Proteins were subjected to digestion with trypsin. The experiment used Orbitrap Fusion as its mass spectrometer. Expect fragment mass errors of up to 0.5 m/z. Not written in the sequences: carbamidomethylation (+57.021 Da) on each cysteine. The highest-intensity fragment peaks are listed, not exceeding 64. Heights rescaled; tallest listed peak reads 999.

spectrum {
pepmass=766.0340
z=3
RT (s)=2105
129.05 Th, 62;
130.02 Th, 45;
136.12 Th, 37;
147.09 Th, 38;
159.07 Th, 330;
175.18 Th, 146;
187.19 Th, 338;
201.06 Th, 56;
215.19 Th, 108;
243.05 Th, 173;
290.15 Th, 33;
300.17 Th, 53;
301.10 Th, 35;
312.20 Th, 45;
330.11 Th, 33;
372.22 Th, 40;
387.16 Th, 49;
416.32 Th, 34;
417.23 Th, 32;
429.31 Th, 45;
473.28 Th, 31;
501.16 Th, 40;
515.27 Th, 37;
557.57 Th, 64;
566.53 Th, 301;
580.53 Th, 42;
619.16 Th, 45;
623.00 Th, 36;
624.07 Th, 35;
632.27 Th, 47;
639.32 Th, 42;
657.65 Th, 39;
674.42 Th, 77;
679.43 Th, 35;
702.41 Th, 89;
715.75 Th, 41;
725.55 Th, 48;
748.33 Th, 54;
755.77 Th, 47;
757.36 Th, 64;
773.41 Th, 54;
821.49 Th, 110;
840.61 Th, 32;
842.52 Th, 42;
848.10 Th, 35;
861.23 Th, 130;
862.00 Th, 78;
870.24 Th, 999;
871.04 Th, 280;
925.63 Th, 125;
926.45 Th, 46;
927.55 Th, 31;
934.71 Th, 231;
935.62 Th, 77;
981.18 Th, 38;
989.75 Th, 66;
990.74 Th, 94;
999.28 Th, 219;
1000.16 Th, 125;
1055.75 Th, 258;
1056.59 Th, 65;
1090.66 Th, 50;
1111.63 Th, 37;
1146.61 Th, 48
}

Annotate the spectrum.
175.18 y1 +R | 773.41 y6 | 566.53 y10(2+) | 821.49 y14(2+) | 870.24 y15(2+) +P | 934.71 y16(2+) +E | 999.28 y17(2+) +E | 1055.75 y18(2+) +L | 187.19 b2 +SV | 300.17 b3 +L | 429.31 b4 +E | 215.19 b4(2+) | 840.61 b15(2+) | 925.63 y16-H2O(2+) | 159.07 a2 | 861.23 y15-H2O(2+) or y15-NH3(2+) | 136.12 Y immonium

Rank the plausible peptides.
  SVLEEPMYTDGEGDRNKVTR (confidence 0.99)